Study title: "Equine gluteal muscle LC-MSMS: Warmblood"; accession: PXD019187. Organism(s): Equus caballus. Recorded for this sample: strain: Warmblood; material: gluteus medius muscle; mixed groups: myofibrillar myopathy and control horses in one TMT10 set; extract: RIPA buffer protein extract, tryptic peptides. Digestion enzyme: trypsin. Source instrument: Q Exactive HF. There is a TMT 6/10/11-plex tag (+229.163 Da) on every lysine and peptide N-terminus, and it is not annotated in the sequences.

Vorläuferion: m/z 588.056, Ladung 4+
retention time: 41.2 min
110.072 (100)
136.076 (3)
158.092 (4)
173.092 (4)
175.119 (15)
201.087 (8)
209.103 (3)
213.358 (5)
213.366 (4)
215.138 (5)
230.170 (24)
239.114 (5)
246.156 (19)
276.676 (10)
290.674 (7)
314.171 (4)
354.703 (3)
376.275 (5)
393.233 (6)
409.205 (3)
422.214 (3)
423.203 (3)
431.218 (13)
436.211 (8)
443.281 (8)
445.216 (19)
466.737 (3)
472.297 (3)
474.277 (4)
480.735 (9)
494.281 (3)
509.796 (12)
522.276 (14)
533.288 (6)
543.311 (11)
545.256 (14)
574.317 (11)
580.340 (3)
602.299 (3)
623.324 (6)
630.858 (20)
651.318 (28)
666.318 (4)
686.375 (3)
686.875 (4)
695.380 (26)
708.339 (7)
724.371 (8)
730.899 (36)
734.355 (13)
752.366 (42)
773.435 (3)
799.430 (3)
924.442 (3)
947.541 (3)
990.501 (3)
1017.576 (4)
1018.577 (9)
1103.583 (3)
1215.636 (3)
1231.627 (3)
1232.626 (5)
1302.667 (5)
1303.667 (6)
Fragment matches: y1 +R 175.119, y2 +A 246.156, y6 947.541, y6(2+) 474.277, y7 +A 1018.577, y7(2+) 509.796, y8(2+) +E 574.317, y9(2+) +L 630.858, y10(2+) +E 695.380, y11(2+) +A 730.899, y12(2+) +H 799.430, y12(3+) 533.288, b1 +Y 393.233, b2 +E 522.276, b3 +E 651.318, b4 +T 752.366, b5(2+) +H 445.216, b6(2+) +A 480.735, b7(2+) +E 545.256, b9(2+) +LE 666.318, y1-NH3 158.092, y10-H2O(2+) 686.375, b4-H2O 734.355, b5-H2O(2+) 436.211, a2 494.281, a3 623.324, a4 724.371, AE-CO internal 173.092, AE internal 201.087, HA internal 209.103, TH internal 239.114, AEL internal 314.171, imm H 110.072, imm Y 136.076, tag ion 230.170, y10-H2O(2+) 13C 686.875
Assignment: YEETHAELEASQKEAR (0.99)
Elemental formula: C95[13C]8H163N25[15N]2O35; Monoisotopic mass: 2348.2014 Da; Bonds covered: 12 of 15; Measured neutral mass: 2348.195 Da; Order not shown by the fragments: S11-E14